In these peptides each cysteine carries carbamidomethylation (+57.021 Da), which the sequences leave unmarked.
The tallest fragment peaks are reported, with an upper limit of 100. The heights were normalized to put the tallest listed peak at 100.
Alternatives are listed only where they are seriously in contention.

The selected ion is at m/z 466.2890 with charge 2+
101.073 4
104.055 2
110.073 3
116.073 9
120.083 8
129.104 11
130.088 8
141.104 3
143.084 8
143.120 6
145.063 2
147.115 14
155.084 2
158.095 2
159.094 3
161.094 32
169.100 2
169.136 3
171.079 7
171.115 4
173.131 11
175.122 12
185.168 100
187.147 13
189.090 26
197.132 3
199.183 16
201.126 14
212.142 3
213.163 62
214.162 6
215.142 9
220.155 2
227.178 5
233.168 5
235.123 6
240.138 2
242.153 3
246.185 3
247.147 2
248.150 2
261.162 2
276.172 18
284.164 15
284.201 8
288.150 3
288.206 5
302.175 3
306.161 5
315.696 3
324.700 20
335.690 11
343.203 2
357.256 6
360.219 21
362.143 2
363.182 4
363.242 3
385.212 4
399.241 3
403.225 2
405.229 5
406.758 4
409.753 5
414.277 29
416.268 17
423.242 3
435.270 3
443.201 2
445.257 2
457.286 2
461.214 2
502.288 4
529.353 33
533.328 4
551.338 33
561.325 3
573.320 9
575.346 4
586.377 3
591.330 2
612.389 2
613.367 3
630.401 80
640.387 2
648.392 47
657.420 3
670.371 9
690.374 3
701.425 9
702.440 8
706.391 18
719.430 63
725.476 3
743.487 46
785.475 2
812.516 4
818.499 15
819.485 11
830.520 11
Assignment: TSLTIQLR
P(correct): 0.99
Mods: none
Backbone bonds with an ion: 7 of 7
Order taken from the database: none
Annotated peaks: 630.401: y5+ | 743.487: y6+ | 529.353: y4+ | 161.094: a2+ | 189.090: b2+ | 416.268: y3+ | 284.164: b3-H2O+ | 175.122: y1+ | 830.520: y7+ | 171.079: b2-H2O+ | 288.206: y2+ | 406.758: y7-H2O++ | 385.212: b4-H2O+ | 101.073: imm Q | 812.516: y7-H2O+ | 399.241: y3-NH3+ | 725.476: y6-H2O+ | 363.242: y6-H2O++ | 302.175: b3+ | 403.225: b4+ | 158.095: y1-NH3+ | 457.286: parent-H2O++ | 612.389: y5-H2O+ | 343.203: int TIQ

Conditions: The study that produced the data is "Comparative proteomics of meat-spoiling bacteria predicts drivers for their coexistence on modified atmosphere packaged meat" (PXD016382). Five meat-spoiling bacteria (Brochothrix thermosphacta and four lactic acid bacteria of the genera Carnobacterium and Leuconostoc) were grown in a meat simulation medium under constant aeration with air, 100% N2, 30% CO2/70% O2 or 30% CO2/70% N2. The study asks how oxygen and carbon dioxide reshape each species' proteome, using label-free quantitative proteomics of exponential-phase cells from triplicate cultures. The sample: material: bacterial cells; medium: meat simulation medium; time: exponential growth phase. The digestion used trypsin. Acquisition: HCD on Q Exactive HF-X.